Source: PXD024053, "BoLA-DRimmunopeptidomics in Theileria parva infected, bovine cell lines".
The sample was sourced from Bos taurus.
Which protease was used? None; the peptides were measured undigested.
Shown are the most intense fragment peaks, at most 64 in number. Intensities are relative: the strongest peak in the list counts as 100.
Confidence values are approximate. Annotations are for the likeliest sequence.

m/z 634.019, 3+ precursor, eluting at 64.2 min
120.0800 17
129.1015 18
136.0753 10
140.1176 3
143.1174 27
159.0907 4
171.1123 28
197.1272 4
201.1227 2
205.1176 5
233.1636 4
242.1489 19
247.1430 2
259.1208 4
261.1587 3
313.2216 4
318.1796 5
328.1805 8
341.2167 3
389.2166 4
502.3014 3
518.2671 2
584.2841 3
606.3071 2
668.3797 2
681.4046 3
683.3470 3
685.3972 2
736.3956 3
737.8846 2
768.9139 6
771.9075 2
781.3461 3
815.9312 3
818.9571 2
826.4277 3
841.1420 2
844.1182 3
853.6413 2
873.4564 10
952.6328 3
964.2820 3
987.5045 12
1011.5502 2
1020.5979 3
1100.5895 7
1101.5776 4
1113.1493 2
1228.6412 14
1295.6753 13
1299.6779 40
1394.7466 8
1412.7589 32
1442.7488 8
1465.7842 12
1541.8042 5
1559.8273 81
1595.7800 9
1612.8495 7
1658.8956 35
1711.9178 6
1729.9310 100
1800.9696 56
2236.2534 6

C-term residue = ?
V (valine).

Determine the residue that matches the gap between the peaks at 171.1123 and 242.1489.
A difference of 71.0366 is observed; it matches alanine (A), residue mass 71.0371.

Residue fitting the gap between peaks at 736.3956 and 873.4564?
Gap: 137.0608 | Match: histidine (H) | Residue mass: 137.0589

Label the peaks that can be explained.
120.0800 imm. F, 143.1174 a2, 171.1123 b2, 201.1227 internal SL, 233.1636 internal FI-28, 242.1489 b3, 247.1430 y2-18, 261.1587 internal FI, 313.2216 a4, 318.1796 internal AVF, 341.2167 b4, 389.2166 internal AAVF, 606.3071 y10-17(2+), 736.3956 y6, 771.9075 y13-17(2+), 873.4564 y7, 987.5045 y8, 1100.5895 y9, 1228.6412 y10, 1299.6779 y11, 1394.7466 y12-18, 1412.7589 y12, 1541.8042 y13-18, 1559.8273 y13, 1658.8956 y14, 1711.9178 y15-18, 1729.9310 y15, 1800.9696 y16

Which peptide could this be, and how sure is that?
VAAVFIAQLNHRSLDFV
Reliability: high, 99%
Alternatives: none

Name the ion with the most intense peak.
That's y15 at m/z 1729.9310, in other words the last 15 residues (AVFIAQLNHRSLDFV), charge 1+.

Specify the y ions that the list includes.
y6, y7, y8, y9, y10, y11, y12, y13, y14, y15 and y16.

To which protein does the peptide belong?
Neutral amino acid transporter B(0) (SLC1A5, Q95JC7), residues 395 to 411.

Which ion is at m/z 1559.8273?
Ion: y13. m/z: 1559.8273. Corresponds to the last 13 residues (FIAQLNHRSLDFV), charge 1+.